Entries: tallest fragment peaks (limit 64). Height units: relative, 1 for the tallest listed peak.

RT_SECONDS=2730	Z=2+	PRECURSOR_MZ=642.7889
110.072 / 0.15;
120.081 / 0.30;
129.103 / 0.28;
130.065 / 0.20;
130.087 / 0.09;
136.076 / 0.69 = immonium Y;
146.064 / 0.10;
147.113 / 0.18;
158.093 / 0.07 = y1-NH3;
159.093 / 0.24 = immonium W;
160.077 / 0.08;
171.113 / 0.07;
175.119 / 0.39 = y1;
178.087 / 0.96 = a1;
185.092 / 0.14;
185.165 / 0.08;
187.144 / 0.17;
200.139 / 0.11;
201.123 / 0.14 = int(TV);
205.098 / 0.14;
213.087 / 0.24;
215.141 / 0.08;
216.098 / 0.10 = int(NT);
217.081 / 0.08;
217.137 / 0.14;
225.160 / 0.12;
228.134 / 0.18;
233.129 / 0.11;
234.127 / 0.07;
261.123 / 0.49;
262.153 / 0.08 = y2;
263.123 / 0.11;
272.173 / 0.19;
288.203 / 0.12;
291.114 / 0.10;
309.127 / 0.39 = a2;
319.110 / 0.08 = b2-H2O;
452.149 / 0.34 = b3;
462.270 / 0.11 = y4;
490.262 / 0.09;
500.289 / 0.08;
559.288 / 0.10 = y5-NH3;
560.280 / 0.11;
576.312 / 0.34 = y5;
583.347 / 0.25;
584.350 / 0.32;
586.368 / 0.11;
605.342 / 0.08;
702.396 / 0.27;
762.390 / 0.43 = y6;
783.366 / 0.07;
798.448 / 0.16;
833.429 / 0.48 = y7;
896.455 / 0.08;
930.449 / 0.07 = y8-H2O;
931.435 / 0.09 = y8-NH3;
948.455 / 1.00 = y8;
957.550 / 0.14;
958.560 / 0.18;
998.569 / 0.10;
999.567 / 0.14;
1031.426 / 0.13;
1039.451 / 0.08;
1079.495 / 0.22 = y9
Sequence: [Acetyl]-YMDAWNTVSR
Match confidence: high, 85%
Alternatives: anything else (very low, 15%)
Elemental formula: C56H81N15O18S | Monoisotopic mass: 1283.5605 Da | Precursor mass error: +2.2 ppm | Intensity explained: 49% | Bonds covered: 8 of 9 | From protein: Mitochondrial import inner membrane translocase subunit Tim13 (TIMM13, Q9Y5L4) | Neutral mass: 1283.563 Da | Residues the ladder does not order: T7-V8

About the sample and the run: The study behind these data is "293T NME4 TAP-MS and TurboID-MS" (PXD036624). Sampled organism(s): Homo sapiens. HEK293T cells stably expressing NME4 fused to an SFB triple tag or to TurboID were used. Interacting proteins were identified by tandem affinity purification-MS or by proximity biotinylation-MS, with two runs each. Protease: trypsin. MS instrument: Q Exactive HF | fragmentation: HCD.